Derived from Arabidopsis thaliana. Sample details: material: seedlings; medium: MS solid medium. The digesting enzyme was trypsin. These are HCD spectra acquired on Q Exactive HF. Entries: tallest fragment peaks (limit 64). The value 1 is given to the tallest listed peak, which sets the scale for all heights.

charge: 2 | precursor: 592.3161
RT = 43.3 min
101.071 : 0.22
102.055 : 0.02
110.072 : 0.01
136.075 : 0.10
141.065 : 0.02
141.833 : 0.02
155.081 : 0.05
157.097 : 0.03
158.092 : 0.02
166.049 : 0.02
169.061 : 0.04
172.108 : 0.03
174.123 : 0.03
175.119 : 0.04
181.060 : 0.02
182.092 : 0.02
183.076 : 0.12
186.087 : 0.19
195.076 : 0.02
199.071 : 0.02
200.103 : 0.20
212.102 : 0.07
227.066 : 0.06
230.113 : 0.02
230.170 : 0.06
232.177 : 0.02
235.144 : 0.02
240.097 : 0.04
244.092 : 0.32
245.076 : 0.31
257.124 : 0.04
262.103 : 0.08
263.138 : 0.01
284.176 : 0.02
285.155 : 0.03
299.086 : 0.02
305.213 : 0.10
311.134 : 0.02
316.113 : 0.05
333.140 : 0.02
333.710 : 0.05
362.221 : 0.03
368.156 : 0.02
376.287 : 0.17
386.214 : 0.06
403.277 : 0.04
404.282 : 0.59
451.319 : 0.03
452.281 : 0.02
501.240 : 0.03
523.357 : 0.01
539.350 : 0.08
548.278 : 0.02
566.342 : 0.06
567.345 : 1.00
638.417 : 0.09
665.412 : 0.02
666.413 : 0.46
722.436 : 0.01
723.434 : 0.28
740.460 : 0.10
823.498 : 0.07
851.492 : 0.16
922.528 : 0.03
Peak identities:
m/z 262.103: y2
m/z 333.140: y3
m/z 404.282: b1
m/z 567.345: b2
m/z 666.413: b3
m/z 723.434: b4
m/z 851.492: b5
m/z 922.528: b6
m/z 244.092: y2-H2O
m/z 245.076: y2-NH3
m/z 316.113: y3-NH3
m/z 376.287: a1
m/z 539.350: a2
m/z 638.417: a3
m/z 823.498: a5
m/z 157.097: int VG
m/z 158.092: int GQ-CO
m/z 172.108: int QA-CO
m/z 186.087: int GQ
m/z 200.103: int QA
m/z 235.144: int YV-CO
m/z 257.124: int GQA
m/z 263.138: int YV
m/z 285.155: int VGQ
m/z 101.071: immonium Q
m/z 136.075: immonium Y
m/z 305.213: whole tag
Peptide: (+304.21)-VYVGQAQD 99%
Formula: C46[13C]7H83N11[15N]2O17
Calculated monoisotopic mass: 1182.6205 Da
Mass error: -2.4 ppm
Intensity explained: 79%
Bond coverage: 6 of 7
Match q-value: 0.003
Observed mass: 1182.618 Da
Residues the ladder does not order: Q7-D8